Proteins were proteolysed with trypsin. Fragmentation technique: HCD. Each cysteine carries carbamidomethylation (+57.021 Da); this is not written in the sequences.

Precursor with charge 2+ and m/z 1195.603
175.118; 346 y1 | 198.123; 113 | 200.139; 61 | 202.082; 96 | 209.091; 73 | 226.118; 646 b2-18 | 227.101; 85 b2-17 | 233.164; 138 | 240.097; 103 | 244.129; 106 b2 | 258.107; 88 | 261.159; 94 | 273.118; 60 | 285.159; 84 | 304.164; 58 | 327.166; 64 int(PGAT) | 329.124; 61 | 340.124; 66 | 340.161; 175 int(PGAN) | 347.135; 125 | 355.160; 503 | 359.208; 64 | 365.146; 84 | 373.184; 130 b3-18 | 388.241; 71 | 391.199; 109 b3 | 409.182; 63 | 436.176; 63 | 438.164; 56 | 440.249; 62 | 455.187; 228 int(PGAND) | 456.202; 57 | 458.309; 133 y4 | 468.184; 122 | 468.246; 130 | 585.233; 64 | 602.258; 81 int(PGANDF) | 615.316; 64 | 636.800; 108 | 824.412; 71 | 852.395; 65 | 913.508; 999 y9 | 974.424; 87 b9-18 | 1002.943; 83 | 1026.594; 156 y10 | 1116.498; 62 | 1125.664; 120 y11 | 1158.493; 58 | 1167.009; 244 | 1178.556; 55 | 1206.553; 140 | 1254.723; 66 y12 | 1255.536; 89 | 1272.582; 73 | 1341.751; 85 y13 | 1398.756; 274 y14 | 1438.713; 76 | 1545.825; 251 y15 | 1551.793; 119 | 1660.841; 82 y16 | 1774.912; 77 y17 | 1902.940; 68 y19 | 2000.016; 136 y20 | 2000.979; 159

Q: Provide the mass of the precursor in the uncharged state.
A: 2389.191 Da; that is (m/z − 1.00728) times 2.

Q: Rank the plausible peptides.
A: DKFPGANDFGSEVIPGATELGLR, 0.99

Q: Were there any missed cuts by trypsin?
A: It contains 1, located after K2.

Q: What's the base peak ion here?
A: m/z 913.508 is labelled y9, which refers to the last 9 residues (PGATELGLR), charge 1+.

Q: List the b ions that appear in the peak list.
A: b2 and b3.